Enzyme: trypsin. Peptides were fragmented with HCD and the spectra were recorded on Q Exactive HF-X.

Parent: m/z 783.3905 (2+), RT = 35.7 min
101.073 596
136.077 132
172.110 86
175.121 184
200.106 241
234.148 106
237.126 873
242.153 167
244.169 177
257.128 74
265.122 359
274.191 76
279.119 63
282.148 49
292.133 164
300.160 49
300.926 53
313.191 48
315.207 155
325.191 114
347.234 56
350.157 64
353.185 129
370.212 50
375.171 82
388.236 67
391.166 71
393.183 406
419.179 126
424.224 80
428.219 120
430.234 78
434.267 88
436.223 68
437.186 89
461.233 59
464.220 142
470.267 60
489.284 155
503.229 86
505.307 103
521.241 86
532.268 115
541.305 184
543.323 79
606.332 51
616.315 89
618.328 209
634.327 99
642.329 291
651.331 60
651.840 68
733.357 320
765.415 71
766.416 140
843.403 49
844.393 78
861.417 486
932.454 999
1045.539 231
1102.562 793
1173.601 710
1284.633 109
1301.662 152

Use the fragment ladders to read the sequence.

The neutral mass calculated from the precursor m/z 783.3905 and charge 2+ is 1564.766 Da.

Beginning at water plus a proton (19.018), read the y ions from the C-terminus:
y1 175.121: +156.103 = R
y2 274.191: +99.070 = V
y3 388.236: +114.045 = N
y4 489.284: +101.048 = T
y5 618.328: +129.044 = E
y6 733.357: +115.029 = D
y7 861.417: +128.060 = Q
y8 932.454: +71.037 = A
y9 1045.539: +113.085 = L/I
y10 1102.562: +57.023 = G
y11 1173.601: +71.039 = A
y12 1301.662: +128.061 = Q
End of the y ladder to MH+: 264.11 = possibly T + Y

Here is the b series, read from the N-terminus and starting from a proton (1.007):
b2 265.122: +264.115 = possibly T + Y
b3 393.183: +128.061 = Q
b4 464.220: +71.037 = A
b5 521.241: +57.021 = G
b6 634.327: +113.086 = L/I

Combined: (264.115 Da)QAGLAQDETNVR. These steps give only the mass of each gap. Any L could be I.

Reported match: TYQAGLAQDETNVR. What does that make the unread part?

264.115: TY, 264.111 by calculation
Calculated mass 1564.748 Da; observed 1564.766 Da.

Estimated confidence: 0.99
Peak assignments: [(175.12, "y1"), (274.19, "y2"), (388.24, "y3"), (489.28, "y4"), (618.33, "y5"), (733.36, "y6"), (861.42, "y7"), (932.45, "y8"), (1045.54, "y9"), (1102.56, "y10"), (1173.60, "y11"), (1301.66, "y12"), (651.33, "y12^2"), (265.12, "b2"), (393.18, "b3"), (464.22, "b4"), (521.24, "b5"), (634.33, "b6"), (843.40, "y7-H2O"), (844.39, "y7-NH3"), (1284.63, "y12-NH3"), (642.33, "y12-H2O^2"), (375.17, "b3-H2O"), (503.23, "b5-H2O"), (616.32, "b6-H2O"), (237.13, "a2"), (436.22, "a4"), (606.33, "a6"), (172.11, "int QA-CO"), (200.11, "int QA"), (242.15, "int AGL"), (257.13, "int QAG"), (292.13, "int YQ"), (313.19, "int LAQ"), (370.21, "int QAGL"), (428.22, "int LAQD"), (101.07, "Imm-Q"), (136.08, "Imm-Y")]